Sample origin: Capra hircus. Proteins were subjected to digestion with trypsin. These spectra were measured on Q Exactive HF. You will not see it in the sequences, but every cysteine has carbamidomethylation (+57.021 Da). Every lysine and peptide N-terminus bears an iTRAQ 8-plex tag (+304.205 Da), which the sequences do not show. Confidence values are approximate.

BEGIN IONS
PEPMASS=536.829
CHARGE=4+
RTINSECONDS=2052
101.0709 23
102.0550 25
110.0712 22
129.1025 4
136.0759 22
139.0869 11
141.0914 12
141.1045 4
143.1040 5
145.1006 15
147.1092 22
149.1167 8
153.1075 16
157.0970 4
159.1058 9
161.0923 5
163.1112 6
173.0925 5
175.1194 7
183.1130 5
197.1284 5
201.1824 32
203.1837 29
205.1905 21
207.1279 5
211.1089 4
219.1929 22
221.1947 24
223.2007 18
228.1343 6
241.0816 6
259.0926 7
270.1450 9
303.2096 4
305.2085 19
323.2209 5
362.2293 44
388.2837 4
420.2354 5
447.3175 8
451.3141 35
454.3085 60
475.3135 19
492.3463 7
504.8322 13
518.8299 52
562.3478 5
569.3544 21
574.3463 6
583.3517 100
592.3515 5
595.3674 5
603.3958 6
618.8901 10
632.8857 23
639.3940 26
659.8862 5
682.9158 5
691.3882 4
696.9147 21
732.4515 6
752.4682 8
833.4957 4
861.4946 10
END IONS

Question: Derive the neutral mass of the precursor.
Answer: 2143.287 Da, the result of (m/z minus 1.00728) times 4.

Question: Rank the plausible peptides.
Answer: GIKEEVQLTSK 99%

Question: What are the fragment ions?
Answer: b5++ (583.35) | b3++ (454.31) | b4++ (518.83) | b1+ (362.23) | y1+ (451.31) | y3+ (639.39) | imm(E) (102.06) | b6++ (632.89) | imm(Q) (101.07) | b7++ (696.91) | whole tag (305.21) | b2+ (475.31) | a2+ (447.32) | y4+ (752.47) | internal EE (259.09) | b5-H2O++ (574.35) | internal VQ (228.13) | internal EE-H2O (241.08) | internal KE (562.35) | internal KEE (691.39)

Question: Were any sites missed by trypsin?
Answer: The sequence shows 1: after K3.